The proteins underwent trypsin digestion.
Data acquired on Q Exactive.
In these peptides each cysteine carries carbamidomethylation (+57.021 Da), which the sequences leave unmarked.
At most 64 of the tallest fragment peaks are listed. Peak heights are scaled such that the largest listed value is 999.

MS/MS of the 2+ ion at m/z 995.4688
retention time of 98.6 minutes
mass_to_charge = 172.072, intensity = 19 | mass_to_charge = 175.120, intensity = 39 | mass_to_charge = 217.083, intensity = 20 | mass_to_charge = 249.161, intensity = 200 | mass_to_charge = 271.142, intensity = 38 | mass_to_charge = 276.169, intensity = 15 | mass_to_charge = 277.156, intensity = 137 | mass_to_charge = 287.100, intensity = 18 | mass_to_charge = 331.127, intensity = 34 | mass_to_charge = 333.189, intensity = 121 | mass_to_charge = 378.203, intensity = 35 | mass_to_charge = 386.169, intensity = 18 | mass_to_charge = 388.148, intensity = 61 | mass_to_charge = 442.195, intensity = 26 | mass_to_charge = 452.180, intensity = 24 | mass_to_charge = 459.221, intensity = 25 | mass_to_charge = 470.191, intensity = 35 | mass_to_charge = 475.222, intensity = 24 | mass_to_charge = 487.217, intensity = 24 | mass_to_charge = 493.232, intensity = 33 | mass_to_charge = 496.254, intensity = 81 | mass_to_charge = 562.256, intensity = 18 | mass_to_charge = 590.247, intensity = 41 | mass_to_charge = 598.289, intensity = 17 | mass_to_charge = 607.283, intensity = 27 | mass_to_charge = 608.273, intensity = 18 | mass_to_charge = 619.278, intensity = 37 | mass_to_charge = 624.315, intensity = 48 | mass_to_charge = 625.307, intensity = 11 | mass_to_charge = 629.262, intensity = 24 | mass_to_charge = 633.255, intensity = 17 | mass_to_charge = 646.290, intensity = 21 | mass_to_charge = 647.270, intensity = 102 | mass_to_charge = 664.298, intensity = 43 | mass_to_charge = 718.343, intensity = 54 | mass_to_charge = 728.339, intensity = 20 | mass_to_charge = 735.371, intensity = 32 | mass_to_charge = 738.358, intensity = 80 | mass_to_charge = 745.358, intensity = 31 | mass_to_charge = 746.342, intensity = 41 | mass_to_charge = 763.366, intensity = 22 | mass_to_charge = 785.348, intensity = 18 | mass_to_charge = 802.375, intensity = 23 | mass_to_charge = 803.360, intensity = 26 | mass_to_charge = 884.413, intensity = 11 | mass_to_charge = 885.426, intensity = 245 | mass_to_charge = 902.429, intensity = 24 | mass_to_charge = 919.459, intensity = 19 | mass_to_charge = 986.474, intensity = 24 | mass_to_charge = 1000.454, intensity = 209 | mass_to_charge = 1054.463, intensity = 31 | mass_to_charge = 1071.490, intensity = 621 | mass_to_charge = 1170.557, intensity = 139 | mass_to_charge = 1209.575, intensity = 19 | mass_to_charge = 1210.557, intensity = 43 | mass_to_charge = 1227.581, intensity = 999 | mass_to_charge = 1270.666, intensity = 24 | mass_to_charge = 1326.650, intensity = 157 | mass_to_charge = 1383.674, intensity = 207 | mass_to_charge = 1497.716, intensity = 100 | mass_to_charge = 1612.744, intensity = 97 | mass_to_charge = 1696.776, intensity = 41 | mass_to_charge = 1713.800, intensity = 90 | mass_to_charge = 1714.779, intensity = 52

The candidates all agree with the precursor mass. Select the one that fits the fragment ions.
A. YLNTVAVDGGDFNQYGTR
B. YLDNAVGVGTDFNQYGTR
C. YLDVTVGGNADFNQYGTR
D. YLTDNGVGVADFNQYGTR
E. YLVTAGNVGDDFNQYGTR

Candidate D. The matched b and y ions number 11 for A, 11 for B, 13 for C, 23 for D and 11 for E.

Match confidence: 0.99
Fragment ions: 1227.58 is y11; 1071.49 is y9; 885.43 is y7; 1000.45 is y8; 1383.67 is y13; 249.16 is a2; 1326.65 is y12; 1170.56 is y10; 277.16 is b2; 333.19 is y3; 647.27 is b6-NH3; 1497.72 is y14; 1612.74 is y15; 1713.80 is y16; 496.25 is y4; 738.36 is y6; 388.15 is internal TDNG; 1714.78 is b16; 624.32 is y5; 664.30 is b6; 1210.56 is y11-NH3; 590.25 is b5-NH3; 1696.78 is b16-H2O; 746.34 is b7-NH3; 175.12 is y1; 271.14 is internal NGV; 378.20 is b3; 331.13 is internal TDN; 493.23 is b4; 735.37 is a7; 1054.46 is y9-NH3; 745.36 is b7-H2O; 803.36 is b8-NH3; 902.43 is b9-NH3; 475.22 is b4-H2O; 986.47 is precursor-H2O(2+); 802.38 is b8-H2O; 763.37 is b7; 646.29 is b6-H2O; 217.08 is internal TD; 919.46 is b9; 1209.58 is y11-H2O; 172.07 is internal NG; 287.10 is internal DNG; 386.17 is internal DNGV; 276.17 is y2